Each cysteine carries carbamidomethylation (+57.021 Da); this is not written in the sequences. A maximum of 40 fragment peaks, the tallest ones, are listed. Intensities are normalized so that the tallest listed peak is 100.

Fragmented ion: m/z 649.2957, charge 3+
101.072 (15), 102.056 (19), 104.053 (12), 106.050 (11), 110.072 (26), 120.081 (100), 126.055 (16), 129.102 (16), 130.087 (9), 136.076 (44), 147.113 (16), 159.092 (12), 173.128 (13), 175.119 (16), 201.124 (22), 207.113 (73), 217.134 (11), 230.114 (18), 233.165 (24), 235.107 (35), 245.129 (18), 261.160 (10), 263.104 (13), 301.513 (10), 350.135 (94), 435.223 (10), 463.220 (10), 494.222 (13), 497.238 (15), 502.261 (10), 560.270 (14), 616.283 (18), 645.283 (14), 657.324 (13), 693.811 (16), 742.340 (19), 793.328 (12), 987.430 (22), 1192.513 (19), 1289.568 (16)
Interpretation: SFDIPPPPMQSDHPFFS
Match confidence: firm
Chemical formula: C91H124N20O26S
Precursor mass error: -3.3 ppm
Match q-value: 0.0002
Protein: Phosphoglycerate mutase 1 (PGAM1, Q5ZLN1)
Neutral mass: 1944.865 Da
Cleavage: one end was not made by the enzyme
Residues the ladder does not order: S1-F2, P8-H13, P14-F16
Annotation:
106.050,y1
497.238,y4
1192.513,y10
1289.568,y11
645.283,y11++
693.811,y12++
742.340,y13++
235.107,b2
350.135,b3
463.220,b4
560.270,b5
657.324,b6
616.283,y5-H2O
207.113,a2
435.223,a4
217.134,internal PF-CO
245.129,internal PF
263.104,internal FD
101.072,immonium Q
104.053,immonium M
110.072,immonium H
120.081,immonium F

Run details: Sample conditions: organism: Gallus gallus; fraction: high-pH fraction 7. Peptides were generated by digestion with trypsin. Mass spectrometer Q Exactive, fragmentation HCD.